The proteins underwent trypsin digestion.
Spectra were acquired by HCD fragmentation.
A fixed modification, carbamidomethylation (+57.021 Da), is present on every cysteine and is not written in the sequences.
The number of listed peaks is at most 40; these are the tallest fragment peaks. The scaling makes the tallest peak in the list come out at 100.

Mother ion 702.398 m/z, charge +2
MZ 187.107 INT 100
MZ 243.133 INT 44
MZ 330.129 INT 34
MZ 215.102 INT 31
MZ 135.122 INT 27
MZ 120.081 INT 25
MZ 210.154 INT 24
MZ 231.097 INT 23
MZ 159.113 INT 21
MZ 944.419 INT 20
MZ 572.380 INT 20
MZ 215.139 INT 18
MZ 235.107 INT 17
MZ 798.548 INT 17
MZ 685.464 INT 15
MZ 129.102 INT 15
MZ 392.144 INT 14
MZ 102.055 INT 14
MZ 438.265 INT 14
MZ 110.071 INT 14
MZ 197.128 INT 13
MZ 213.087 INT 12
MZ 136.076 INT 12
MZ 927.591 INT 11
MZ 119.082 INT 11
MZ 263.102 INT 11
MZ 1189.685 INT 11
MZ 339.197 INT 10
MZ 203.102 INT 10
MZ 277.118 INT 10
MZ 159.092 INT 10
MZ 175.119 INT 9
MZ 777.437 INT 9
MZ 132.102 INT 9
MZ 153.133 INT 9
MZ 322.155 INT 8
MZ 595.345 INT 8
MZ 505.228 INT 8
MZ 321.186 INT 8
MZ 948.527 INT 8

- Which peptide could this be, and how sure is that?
  DVDFELIK(+6)VEGK(+6), probability 99%

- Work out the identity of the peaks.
  imm(E) (102.055) | imm(F) (120.081) | y1-H2O (135.122) | y1 (153.133) | a2 (187.107) | y2 (210.154) | b2 (215.102) | internal EL-CO (215.139) | internal DF-CO (235.107) | internal EL (243.133) | internal DF (263.102) | internal FE (277.118) | y3-H2O (321.186) | b3 (330.129) | y3 (339.197) | internal DFE (392.144) | y4 (438.265) | internal DFEL (505.228) | y5 (572.380) | y10²⁺ (595.345) | y6 (685.464) | y7 (798.548) | y8 (927.591) | y10 (1189.685)

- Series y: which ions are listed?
  y1, y2, y3, y4, y5, y6, y7, y8 and y10.

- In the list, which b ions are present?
  b2 and b3.